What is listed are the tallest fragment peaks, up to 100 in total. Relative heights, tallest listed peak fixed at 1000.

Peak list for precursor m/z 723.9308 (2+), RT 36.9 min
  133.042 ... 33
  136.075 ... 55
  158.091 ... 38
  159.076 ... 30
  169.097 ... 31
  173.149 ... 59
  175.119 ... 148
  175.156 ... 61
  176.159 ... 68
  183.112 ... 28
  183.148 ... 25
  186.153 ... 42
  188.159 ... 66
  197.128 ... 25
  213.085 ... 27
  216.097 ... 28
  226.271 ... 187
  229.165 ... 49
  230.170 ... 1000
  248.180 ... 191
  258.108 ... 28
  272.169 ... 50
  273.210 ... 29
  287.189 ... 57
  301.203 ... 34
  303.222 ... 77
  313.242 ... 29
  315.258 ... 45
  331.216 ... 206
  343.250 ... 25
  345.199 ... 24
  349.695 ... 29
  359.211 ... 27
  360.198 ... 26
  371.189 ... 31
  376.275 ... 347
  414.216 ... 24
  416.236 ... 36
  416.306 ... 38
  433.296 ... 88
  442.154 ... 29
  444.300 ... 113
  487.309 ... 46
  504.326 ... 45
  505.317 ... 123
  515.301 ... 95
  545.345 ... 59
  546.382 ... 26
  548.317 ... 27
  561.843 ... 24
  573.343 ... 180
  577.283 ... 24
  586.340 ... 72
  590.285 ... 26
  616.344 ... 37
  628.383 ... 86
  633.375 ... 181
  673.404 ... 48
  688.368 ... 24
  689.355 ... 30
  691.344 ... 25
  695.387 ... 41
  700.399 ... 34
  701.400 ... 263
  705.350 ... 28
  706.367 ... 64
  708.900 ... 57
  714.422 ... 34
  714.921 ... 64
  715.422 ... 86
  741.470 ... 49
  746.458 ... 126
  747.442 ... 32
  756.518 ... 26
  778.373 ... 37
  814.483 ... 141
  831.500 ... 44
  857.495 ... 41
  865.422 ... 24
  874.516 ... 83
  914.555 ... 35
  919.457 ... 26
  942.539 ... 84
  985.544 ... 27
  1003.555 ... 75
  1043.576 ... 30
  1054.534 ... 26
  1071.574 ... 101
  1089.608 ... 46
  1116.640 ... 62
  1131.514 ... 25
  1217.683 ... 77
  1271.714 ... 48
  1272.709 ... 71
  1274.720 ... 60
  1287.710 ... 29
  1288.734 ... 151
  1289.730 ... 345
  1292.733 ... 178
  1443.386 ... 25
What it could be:
#1 (+229.16)-TLEQLQEK(+229.16)	secure, 99%
Mods: a TMT 6/10/11-plex tag on the N-terminus and a TMT 6/10/11-plex tag on K8
Elemental formula: C58[13C]8H113N13[15N]2O20
Monoisotopic mass: 1445.8495 Da
Explained intensity: 48%
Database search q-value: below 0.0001
Source protein: Peregrin (BRPF1, P55201)
Residues: 640-647
Organism: Homo sapiens
Neutral mass: 1445.847 Da
Order taken from the database: none
Ions assigned:
230.170 → intact tag
303.222 → a(1)
331.216 → b(1)
371.189 → int LEQ
376.275 → y(1)
416.306 → a(2)
444.300 → b(2)
487.309 → y(2)-H2O
505.317 → y(2)
545.345 → a(3)
573.343 → b(3)
616.344 → y(3)-NH3
633.375 → y(3)
673.404 → a(4)
701.400 → b(4)
714.921 → precursor-H2O++
715.422 → precursor-NH3++
746.458 → y(4)
814.483 → b(5)
857.495 → y(5)-NH3
874.516 → y(5)
942.539 → b(6)
985.544 → y(6)-H2O
1003.555 → y(6)
1071.574 → b(7)
1116.640 → y(7)

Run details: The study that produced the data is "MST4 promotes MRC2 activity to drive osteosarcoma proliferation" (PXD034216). Species of origin: Homo sapiens. Conditions of this sample: strain: SaOS-2; material: osteosarcoma cells; tmt mix: MST4 overexpression and empty vector control, three replicates each. Digestion was done with trypsin. Measured on Orbitrap Fusion (HCD).